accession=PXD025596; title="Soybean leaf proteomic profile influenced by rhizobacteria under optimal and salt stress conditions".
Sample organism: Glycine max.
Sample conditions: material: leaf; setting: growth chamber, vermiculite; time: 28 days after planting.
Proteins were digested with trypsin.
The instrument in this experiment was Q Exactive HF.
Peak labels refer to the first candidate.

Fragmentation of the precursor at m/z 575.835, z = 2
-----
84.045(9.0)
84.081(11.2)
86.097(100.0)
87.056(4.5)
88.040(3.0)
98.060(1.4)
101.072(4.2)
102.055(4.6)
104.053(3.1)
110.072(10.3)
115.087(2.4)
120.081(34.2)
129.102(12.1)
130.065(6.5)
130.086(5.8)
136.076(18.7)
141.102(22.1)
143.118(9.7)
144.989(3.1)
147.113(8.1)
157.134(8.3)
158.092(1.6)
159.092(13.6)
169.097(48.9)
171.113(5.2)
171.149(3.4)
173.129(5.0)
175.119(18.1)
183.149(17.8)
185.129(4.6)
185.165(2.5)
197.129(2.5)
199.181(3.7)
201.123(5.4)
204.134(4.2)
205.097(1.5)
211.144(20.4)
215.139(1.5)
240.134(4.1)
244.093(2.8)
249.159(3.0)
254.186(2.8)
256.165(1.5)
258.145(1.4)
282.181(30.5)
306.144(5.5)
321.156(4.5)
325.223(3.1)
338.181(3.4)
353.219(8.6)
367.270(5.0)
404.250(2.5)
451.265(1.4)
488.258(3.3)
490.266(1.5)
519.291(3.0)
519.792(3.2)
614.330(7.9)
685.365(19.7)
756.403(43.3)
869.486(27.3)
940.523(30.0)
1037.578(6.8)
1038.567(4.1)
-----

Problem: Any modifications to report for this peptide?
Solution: No modification to report.

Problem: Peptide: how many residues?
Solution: Number of residues: 10.

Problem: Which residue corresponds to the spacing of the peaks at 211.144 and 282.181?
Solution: Here the gap is 71.037, a match for alanine (A) with its residue mass of 71.037.

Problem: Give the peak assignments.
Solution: 175.119 (y(1) +R) | 338.181 (y(2) +Y) | 451.265 (y(3) +I) | 614.330 (y(4) +Y) | 685.365 (y(5) +A) | 756.403 (y(6) +A) | 869.486 (y(7) +I) | 940.523 (y(8) +A) | 1037.578 (y(9) +P) | 519.291 (y(9)^2) | 211.144 (b(2) +LP) | 282.181 (b(3) +A) | 158.092 (y(1)-NH3) | 321.156 (y(2)-NH3) | 183.149 (a(2)) | 254.186 (a(3)) | 141.102 (int(PA-CO)) | 157.134 (int(AI-CO)) | 169.097 (int(PA)) | 185.129 (int(AI)) | 256.165 (int(AIA)) | 306.144 (int(AAY)) | 353.219 (int(PAIA)) | 86.097 (imm(L/I)) | 136.076 (imm(Y)) | 519.792 (y(9)^2 iso1)

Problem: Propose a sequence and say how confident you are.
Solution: LPAIAAYIYR
Confidence in the match: almost certain, 99%
Alternative assignments: none in contention

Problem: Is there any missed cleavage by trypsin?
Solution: No site was missed.

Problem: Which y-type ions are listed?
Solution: y1, y2, y3, y4, y5, y6, y7, y8 and y9.

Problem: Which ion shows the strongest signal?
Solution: The signal at m/z 86.097 corresponds to imm(L/I), namely the immonium ion of leucine or isoleucine.